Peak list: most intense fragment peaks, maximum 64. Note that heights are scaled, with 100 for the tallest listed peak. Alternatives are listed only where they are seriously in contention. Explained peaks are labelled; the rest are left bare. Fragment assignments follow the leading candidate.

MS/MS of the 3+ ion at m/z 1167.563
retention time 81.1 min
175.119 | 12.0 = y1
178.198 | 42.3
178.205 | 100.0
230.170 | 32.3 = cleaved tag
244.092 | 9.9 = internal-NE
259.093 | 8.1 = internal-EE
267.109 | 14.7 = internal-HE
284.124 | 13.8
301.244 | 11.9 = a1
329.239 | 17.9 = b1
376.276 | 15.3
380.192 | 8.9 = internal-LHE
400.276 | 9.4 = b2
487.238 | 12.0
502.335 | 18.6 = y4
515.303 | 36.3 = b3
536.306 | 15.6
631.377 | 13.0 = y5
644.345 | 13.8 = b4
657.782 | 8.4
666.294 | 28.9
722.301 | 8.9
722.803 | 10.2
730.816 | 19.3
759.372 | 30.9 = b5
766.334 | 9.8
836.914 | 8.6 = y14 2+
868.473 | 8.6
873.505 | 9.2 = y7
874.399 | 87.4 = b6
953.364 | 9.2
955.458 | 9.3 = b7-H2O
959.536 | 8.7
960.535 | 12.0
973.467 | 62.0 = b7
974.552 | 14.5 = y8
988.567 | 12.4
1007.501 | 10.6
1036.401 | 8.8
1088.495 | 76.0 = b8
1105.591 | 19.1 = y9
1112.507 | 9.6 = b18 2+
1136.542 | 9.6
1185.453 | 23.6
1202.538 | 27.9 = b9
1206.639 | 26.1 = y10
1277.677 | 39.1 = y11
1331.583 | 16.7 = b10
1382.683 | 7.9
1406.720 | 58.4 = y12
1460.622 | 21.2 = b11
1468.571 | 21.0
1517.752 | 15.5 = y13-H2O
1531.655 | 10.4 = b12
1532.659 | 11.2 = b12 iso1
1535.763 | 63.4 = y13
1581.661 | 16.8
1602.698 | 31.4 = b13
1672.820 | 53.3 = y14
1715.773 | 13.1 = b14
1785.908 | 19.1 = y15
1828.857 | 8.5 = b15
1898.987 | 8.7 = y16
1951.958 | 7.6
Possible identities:
- (+229.16)-VADEDDVDNEEAALLHEEATMTIEELLTR (99%)
Mods: a TMT 6/10/11-plex tag on the N-terminus | Elemental formula: C144[13C]4H239N36[15N]O58S | Cleavages seen: 25 of 28 | From protein: Protein phosphatase 1G (Ppm1g, Q61074) | Position in protein: 131-159 | Species: Mus musculus | Residues whose order the peaks leave open: I23-E24, L26-T28

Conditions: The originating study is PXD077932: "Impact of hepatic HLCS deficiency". Sample species: Mus musculus. Sample conditions: run type: fraction series; material: liver; genotype: Hlcs floxed; time: 24 h fasted; tmt mix: eGFP-injected control and iCre-injected Hlcs liver knockout; fraction: 22. Enzyme used for proteolysis: trypsin. Note that the data were acquired on Orbitrap Fusion Lumos with HCD fragmentation.